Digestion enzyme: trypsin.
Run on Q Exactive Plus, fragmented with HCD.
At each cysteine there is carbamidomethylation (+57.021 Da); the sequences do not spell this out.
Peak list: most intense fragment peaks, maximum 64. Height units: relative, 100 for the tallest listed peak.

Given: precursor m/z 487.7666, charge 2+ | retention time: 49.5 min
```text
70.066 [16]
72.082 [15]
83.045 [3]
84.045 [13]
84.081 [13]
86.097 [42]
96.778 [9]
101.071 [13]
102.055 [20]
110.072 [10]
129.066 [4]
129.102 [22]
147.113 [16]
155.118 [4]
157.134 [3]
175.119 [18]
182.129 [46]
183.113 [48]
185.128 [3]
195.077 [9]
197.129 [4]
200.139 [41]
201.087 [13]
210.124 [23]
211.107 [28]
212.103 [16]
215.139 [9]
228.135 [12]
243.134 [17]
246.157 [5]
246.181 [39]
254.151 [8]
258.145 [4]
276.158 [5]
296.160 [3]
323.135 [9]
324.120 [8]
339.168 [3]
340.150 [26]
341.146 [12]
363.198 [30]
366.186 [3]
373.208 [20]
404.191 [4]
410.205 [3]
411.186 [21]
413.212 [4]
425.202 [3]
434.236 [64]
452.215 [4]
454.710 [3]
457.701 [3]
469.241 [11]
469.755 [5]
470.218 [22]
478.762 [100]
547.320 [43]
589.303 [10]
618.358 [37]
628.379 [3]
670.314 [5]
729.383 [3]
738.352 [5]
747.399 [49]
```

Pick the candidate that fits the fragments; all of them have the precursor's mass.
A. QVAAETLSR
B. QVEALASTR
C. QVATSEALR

Select B (QVEALASTR).

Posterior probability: 99%
Peak identities:
175.119 y1 +R
363.198 y3 +ST
434.236 y4 +A
547.320 y5 +L
618.358 y6 +A
747.399 y7 +E
228.135 b2 +QV
729.383 y7-H2O
210.124 b2-H2O
211.107 b2-NH3
339.168 b3-H2O
340.150 b3-NH3
410.205 b4-H2O
411.186 b4-NH3
101.071 a1
200.139 a2
478.762 precursor-H2O++
157.134 AL-CO internal
185.128 AL internal
201.087 EA internal
373.208 LAST internal
72.082 V immonium
84.045 E-H2O immonium
86.097 L/I immonium
102.055 E immonium